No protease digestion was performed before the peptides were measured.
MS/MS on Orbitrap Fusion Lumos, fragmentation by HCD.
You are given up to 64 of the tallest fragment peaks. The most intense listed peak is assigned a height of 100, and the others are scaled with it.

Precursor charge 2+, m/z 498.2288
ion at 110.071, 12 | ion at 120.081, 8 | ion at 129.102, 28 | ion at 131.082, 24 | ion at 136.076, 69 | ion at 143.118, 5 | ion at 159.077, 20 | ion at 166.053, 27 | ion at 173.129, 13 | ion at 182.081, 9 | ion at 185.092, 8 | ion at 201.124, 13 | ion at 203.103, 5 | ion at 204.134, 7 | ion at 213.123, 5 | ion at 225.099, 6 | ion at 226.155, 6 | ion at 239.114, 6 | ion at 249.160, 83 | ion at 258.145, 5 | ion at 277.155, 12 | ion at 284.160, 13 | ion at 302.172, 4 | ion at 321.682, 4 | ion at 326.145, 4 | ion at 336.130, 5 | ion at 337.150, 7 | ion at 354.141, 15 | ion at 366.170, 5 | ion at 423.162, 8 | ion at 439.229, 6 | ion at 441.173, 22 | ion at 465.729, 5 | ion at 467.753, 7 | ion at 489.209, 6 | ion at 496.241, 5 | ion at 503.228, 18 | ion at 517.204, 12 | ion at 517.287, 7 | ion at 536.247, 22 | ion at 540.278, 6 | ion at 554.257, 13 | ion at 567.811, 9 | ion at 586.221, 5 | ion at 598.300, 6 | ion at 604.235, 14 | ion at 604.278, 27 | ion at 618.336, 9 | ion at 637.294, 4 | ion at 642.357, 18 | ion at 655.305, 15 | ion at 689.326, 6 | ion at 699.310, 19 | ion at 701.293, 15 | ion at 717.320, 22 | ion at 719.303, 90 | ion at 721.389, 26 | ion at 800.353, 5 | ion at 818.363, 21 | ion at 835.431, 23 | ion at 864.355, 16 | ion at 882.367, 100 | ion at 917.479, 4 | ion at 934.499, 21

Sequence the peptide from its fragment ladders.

Precursor record: m/z 498.2288 | charge 2+ | neutral mass 994.443 Da.

y series from the C-terminal end, starting value H2O + H+ (19.018):
y1 166.053: +147.035 = M(+15.99)
y3 366.170: +200.117 = a gap consistent with L/I + S, or T + V
y4 503.228: +137.058 = H
y5 604.278: +101.050 = T
y6 719.303: +115.025 = D
y7 882.367: +163.064 = Y
Subtract the last y ion from the whole peptide (MH+): 113.08 = L/I

The b ladder begins at 1.007 (a proton) and is read from the N-terminus:
b2 277.155: +276.148 = a gap consistent with L/I + Y
b(n) 717.320: +440.165 = a stretch of undetermined residues
The last b ion falls 260.12 short of MH+ minus water, which corresponds to a gap consistent with L/I + M(+15.99), or P + Y

Between the cleavages of b 717.320 and y 366.170, by the precursor mass: 87.03 = S
Between the cleavages of b 717.320 and y 166.053, by the precursor mass: 113.08 = L/I

The spectrum matches IYDTHSLM[Oxidation], whose calculated mass is 994.443 Da. The masses do not tell L from I, so that choice is not read from the ladders.

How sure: 99%
What each peak is:
mz,ion
110.07,imm. H
136.08,imm. Y
166.05,y(1)
173.13,internal SL-CO
201.12,internal SL
225.10,internal HS
239.11,internal TH
249.16,a(2)
277.16,b(2)
302.17,y(3)-CH4SO
326.15,internal THS
336.13,internal DTH-H2O
354.14,internal DTH
366.17,y(3)
439.23,y(4)-CH4SO
441.17,internal DTHS
503.23,y(4)
517.20,internal YDTH
540.28,y(5)-CH4SO
604.28,y(5)
655.31,y(6)-CH4SO
689.33,a(6)
699.31,b(6)-H2O
701.29,y(6)-H2O
717.32,b(6)
719.30,y(6)
818.36,y(7)-CH4SO
864.36,y(7)-H2O
882.37,y(7)